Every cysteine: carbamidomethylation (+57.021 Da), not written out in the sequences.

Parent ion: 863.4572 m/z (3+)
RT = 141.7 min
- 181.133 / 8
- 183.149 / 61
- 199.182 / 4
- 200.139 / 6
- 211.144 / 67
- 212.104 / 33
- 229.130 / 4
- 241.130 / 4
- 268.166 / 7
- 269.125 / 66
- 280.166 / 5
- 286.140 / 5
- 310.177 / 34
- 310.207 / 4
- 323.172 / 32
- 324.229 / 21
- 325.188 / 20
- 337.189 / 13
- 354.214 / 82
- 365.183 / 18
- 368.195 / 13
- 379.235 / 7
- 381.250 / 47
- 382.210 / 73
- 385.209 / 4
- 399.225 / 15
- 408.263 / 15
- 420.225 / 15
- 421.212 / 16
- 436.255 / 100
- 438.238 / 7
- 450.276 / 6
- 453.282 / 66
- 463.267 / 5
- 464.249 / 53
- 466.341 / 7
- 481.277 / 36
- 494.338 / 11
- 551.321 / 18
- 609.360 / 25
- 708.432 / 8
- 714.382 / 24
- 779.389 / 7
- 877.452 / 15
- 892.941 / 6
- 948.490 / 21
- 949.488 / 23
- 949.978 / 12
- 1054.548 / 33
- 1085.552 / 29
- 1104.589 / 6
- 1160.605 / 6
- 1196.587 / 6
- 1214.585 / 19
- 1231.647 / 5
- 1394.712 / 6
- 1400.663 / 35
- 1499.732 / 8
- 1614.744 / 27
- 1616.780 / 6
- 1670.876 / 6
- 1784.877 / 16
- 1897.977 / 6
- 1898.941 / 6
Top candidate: GPNLVPLIGIDVWEHAYYLQYK
Confidence: 0.70
Could also be: GPNLVPLLGIDVWEHAYYLQYK, probability 0.30
These differ only by I and L, which have the same mass.
Observed mass: 2587.350 Da
Assignments, taking the likeliest candidate: int. PL-CO 183.149 | int. PL 211.144 | int. PN 212.104 | a(3) 241.130 | b(3) 269.125 | int. GID 286.140 | y(2) 310.177 | int. PLI 324.229 | int. PNL 325.188 | a(4) 354.214 | b(4)-NH3 365.183 | int. PLIG 381.250 | b(4) 382.210 | int. GIDV 385.209 | int. IGID 399.225 | y(3)-H2O 420.225 | y(3)-NH3 421.212 | y(3) 438.238 | a(5) 453.282 | b(5)-H2O 463.267 | b(5)-NH3 464.249 | b(5) 481.277 | int. PLIGI 494.338 | y(4) 551.321 | int. PLIGID 609.360 | y(5) 714.382 | y(6) 877.452 | y(14) 2+ 892.941 | y(7) 948.490 | y(15) 2+ 949.488 | y(17) 2+ 1054.548 | y(8) 1085.552 | y(19) 2+ 1160.605 | y(9)-H2O 1196.587 | y(9) 1214.585 | y(10) 1400.663 | y(11) 1499.732 | y(12) 1614.744 | y(14) 1784.877 | y(15) 1897.977

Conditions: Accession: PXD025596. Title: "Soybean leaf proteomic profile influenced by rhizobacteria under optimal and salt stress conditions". organism=Glycine max. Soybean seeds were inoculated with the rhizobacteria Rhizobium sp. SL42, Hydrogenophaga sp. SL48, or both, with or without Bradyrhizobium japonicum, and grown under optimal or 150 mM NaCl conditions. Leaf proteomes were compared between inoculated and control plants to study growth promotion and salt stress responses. Digestion was done with trypsin. Data acquired on Q Exactive HF.